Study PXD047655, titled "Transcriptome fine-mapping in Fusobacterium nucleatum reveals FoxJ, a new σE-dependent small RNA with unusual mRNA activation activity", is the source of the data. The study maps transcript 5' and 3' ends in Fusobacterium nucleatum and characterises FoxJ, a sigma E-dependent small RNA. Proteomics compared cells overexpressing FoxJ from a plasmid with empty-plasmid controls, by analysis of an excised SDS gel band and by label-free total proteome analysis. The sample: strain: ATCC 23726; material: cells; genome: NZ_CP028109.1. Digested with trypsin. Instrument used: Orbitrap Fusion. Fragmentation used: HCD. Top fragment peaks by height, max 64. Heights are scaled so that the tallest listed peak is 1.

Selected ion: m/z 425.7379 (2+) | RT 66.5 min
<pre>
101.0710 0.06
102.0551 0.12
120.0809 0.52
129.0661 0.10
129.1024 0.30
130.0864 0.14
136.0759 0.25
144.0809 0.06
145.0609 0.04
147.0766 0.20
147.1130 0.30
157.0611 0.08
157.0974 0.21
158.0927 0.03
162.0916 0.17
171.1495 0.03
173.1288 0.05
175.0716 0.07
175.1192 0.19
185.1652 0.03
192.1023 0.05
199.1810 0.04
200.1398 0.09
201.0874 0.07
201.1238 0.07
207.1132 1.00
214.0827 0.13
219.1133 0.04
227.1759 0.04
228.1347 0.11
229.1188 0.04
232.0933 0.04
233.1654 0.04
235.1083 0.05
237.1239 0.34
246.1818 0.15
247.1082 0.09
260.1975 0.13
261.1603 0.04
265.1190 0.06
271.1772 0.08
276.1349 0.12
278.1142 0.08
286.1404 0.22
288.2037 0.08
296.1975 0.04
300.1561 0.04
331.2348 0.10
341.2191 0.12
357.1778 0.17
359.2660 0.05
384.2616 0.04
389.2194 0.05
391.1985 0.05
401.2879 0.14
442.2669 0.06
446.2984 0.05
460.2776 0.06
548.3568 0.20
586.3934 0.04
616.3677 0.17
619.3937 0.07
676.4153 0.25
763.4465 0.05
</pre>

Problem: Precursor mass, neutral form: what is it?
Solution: 849.461 Da, calculated as (m/z − 1.00728) × 2.

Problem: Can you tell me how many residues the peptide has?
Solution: It contains 8 residues.

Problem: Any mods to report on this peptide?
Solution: Negative.

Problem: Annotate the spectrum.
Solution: 207.1132 a2, 120.0809 immonium F, 129.1024 y1-H2O, 147.1130 y1, 286.1404 int. GVE, 616.3677 y6, 357.1778 int. GVEA, 130.0864 y1-NH3, 260.1975 y2, 102.0551 immonium E, 331.2348 y3, 442.2669 y4-H2O, 460.2776 y4, 391.1985 b4, 235.1083 b2, 300.1561 int. VEA

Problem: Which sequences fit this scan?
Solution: SFGVEALK
Confidence: 0.99
Other possibilities: none
Apparently also in the isolation window: SSGAFLIR (2+, m/z 425.74): 175.0716 b2, 175.1192 y1, 232.0933 b3, 288.2037 y2, 401.2879 y3, 548.3568 y4, 619.3937 y5, 676.4153 y6, 763.4465 y7